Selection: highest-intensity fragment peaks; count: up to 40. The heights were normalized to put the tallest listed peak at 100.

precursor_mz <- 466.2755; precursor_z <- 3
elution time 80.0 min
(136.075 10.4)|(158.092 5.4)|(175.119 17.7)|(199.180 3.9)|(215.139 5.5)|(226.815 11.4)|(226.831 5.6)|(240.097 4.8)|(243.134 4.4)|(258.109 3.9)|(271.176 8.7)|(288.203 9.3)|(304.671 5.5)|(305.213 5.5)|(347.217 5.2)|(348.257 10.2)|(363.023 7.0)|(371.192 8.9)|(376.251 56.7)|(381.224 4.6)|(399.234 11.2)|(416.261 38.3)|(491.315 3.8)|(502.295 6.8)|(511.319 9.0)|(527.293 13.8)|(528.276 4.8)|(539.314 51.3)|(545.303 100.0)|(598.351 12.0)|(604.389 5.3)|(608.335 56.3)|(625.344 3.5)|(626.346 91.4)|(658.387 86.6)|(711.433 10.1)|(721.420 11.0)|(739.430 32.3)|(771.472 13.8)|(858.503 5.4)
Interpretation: [TMTpro]-AYSLLEQLR [0.99]
Modified residues: a TMTpro tag on the N-terminus; Elemental formula: C57[13C]7H106N14[15N]2O18; Precursor error: +0.0 ppm; Explained intensity: 92%; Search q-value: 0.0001; Observed mass: 1395.805 Da; Stretches of unproven order: none
Matched peaks:
y1: 175.119
y2: 288.203
y3: 416.261
y4: 545.303
y5: 658.387
y6: 771.472
y7: 858.503
b1: 376.251
b2: 539.314
b3: 626.346
b4: 739.430
y1-NH3: 158.092
y2-NH3: 271.176
y3-NH3: 399.234
y4-H2O: 527.293
y4-NH3: 528.276
b3-H2O: 608.335
b4-H2O: 721.420
a1: 348.257
a2: 511.319
a3: 598.351
a4: 711.433
internal LE-CO: 215.139
internal EQ-H2O: 240.097
internal LE: 243.134
internal EQ: 258.109
internal LEQ: 371.192
Imm-Y: 136.075
intact tag: 305.213

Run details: The digestion used trypsin. Instrument = Orbitrap Fusion Lumos.